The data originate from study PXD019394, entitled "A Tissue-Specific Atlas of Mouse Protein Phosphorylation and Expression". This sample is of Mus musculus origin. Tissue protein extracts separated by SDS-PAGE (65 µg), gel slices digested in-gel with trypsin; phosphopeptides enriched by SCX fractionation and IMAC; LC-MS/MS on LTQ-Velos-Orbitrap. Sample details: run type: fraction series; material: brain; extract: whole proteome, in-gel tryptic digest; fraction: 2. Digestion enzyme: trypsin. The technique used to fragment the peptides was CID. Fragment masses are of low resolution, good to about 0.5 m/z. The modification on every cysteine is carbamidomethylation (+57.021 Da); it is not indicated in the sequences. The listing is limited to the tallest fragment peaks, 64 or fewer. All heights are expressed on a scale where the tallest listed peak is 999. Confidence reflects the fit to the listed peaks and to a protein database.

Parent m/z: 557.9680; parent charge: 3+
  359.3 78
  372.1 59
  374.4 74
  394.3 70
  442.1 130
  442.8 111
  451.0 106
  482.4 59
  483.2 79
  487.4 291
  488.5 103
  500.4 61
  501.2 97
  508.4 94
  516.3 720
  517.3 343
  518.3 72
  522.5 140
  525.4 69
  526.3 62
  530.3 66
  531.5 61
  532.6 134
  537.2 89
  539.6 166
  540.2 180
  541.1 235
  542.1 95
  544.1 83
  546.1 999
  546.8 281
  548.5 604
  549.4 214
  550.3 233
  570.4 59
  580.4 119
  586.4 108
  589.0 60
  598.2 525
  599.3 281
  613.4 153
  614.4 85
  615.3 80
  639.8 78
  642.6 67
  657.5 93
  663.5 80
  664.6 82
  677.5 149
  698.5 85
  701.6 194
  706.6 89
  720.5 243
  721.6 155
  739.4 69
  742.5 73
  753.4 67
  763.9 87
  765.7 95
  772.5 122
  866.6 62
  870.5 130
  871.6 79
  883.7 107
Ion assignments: 374.4 y3+ +LNK; 487.4 y4+ +L; 586.4 y5+ +V; 657.5 y6+ +A; 772.5 y7+ +D; 589.0 y11++; 701.6 y14++ +PGA; 765.7 y15++ +K; 698.5 b8+; 451.0 b10++ +TT; 508.4 b11++ +D; 544.1 b12++ +A; 706.6 b15++ +VLL; 488.5 y4+ isotope
Possible peptides:
1. AAKPGAN[Deamidated]STTDAVLLNK (0.90)
Precursor mass error: -1.0 ppm
Bonds covered: 10 of 16
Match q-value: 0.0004
Protein match: Inositol 1,4,5-trisphosphate-gated calcium channel ITPR1 (Itpr1, P11881)
Organism: Mus musculus
Order taken from the database: P4-A6, N7-S8, N16-K17